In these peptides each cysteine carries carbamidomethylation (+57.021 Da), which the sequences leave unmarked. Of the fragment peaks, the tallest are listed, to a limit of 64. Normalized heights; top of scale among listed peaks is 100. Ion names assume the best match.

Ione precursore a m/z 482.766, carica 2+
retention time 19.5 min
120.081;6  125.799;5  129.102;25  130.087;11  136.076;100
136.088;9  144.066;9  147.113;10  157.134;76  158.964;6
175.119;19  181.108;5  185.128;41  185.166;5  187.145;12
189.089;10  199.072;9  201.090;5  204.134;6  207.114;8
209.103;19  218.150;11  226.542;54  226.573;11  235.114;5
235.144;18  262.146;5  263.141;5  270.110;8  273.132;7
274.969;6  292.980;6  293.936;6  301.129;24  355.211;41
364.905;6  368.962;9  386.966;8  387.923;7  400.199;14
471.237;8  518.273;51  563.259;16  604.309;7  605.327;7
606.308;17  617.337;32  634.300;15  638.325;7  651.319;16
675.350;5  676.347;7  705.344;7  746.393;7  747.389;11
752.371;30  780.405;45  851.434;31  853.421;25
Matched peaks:
147.113	y(1) +K
218.150	y(2) +A
355.211	y(3) +H
518.273	y(4) +Y
617.337	y(5) +V
780.405	y(6) +Y
851.434	y(7) +A
185.128	b(2) +LA
747.389	b(6)
129.102	y(1)-H2O
130.087	y(1)-NH3
157.134	a(2)
181.108	int HA-CO
209.103	int HA
235.144	int YV-CO
263.141	int YV
301.129	int YH
400.199	int VYH
471.237	int VYHA
563.259	int YVYH
136.076	Y immonium
Top hit: LAYVYHAK
Confidence in the match: 0.99
PTMs: none
Monoisotopic mass: 963.5178 Da
Share of listed intensity explained: 60%
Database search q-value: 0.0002
Protein match: Ribosomal protein L35Ae (FOMPIDRAFT_1047412, S8FP46)
Residues: 48-55

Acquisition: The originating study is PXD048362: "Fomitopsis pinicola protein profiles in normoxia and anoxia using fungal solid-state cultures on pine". Species of origin: Fomitopsis pinicola. enzyme=trypsin. Data acquired on Orbitrap Exploris 480.